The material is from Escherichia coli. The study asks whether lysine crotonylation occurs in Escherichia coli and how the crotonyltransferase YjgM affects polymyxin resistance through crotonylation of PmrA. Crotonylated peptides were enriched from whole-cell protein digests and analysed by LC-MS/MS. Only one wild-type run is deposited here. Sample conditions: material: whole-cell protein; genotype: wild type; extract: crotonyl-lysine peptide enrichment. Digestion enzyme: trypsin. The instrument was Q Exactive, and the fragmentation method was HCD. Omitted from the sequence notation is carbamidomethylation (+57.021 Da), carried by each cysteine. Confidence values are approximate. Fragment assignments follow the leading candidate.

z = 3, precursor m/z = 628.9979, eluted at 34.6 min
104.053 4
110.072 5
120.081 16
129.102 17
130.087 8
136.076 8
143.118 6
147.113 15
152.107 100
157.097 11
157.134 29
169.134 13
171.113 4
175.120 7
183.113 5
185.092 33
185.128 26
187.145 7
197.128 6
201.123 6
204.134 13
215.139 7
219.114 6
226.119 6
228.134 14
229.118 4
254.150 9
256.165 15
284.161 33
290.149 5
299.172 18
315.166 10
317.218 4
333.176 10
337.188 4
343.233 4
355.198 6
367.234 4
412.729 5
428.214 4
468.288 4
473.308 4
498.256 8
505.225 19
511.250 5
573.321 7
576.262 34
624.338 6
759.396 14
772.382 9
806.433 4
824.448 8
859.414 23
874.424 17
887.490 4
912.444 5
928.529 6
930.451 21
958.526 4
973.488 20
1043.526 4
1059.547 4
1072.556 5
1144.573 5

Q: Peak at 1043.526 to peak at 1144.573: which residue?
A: A residue mass of 101.048, that of threonine (T), matches the observed gap of 101.047.

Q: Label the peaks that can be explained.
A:
y1-H2O: 129.102
y1-NH3: 130.087
y1: 147.113
y2: 204.134
b2: 228.134
b3: 299.172
y3-H2O: 315.166
y3: 333.176
int(ASK[+68.0262]-H2O): 337.188
int(ASK[+68.0262]): 355.198
int(NALE): 428.214
y5: 505.225
y6: 576.262
b6-H2O: 624.338
y7: 772.382
b8-H2O: 824.448
y8: 859.414
y9-H2O: 912.444
y9: 930.451
y10: 1043.526
y11: 1144.573

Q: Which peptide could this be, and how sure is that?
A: INALETVTIASK[+68.0262]AGDEGK - 90%

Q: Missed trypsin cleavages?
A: No missed cleavages.